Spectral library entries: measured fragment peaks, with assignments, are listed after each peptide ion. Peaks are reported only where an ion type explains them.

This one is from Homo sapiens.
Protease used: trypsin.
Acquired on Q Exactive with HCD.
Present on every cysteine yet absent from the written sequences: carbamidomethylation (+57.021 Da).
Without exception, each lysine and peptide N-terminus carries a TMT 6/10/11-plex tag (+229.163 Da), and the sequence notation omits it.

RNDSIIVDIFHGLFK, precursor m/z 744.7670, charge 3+
120.081 26 immonium F
143.118 8 GL-CO internal
171.113 3 GL internal
195.088 8 HG internal
201.123 6 SI internal
230.170 61 cleaved tag
285.134 9 FH internal
308.174 13 b3(2+)
376.276 56 y1
408.233 8 b5(2+)
415.758 14 y5(2+)
464.774 7 b6(2+)
514.308 7 b7(2+)
523.344 38 y2
571.822 100 b8(2+)
615.342 10 b3
628.362 8 b9(2+)
636.429 21 y3
693.391 3 b10-NH3(2+)
693.450 62 y4
787.460 7 a5
798.431 7 b5-NH3
815.459 8 b5
830.510 19 y5
900.547 6 a6
928.541 8 b6
977.576 3 y6
1125.610 9 b8-NH3
1142.637 42 b8
1255.721 9 b9
How sure: 99%